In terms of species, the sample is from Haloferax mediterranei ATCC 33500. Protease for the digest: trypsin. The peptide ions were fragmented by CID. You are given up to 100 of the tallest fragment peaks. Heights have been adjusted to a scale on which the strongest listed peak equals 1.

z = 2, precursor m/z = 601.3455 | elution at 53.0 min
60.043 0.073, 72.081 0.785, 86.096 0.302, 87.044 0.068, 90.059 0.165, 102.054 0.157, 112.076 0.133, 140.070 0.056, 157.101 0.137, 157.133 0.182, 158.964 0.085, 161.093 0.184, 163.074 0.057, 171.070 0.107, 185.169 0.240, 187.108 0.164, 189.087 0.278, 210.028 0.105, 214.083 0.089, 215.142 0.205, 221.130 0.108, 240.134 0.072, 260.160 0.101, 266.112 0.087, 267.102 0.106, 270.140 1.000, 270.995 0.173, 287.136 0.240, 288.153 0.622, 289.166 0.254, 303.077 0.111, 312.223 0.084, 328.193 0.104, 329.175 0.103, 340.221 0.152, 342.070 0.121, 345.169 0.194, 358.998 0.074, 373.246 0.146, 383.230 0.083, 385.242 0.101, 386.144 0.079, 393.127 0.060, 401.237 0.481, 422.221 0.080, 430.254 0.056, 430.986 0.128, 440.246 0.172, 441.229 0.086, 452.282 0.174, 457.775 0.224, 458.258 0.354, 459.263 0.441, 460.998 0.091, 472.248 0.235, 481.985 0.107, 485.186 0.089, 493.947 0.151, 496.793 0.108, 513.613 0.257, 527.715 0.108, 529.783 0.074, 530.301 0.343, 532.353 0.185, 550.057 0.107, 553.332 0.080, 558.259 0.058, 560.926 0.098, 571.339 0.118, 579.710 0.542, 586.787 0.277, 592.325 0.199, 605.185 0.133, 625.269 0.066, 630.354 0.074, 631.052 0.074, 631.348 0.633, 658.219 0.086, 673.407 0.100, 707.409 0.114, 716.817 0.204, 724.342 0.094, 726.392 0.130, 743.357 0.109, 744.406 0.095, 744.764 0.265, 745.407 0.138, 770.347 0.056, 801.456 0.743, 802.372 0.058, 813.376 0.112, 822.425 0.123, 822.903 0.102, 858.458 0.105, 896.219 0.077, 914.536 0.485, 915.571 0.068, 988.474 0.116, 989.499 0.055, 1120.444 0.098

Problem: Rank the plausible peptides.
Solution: {"TSVIGITAGGVAR": "99%"}

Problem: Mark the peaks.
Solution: 459.263 is y5, 530.301 is y6, 631.348 is y7, 801.456 is y9, 914.536 is y10, 457.775 is y10^2+, 189.087 is b2, 288.153 is b3, 401.237 is b4, 458.258 is b5, 571.339 is b6, 328.193 is y3-NH3, 270.140 is b3-H2O, 383.230 is b4-H2O, 440.246 is b5-H2O, 553.332 is b6-H2O, 161.093 is a2, 260.160 is a3, 187.108 is int SV, 385.242 is int IGIT, 72.081 is imm V, 86.096 is imm L/I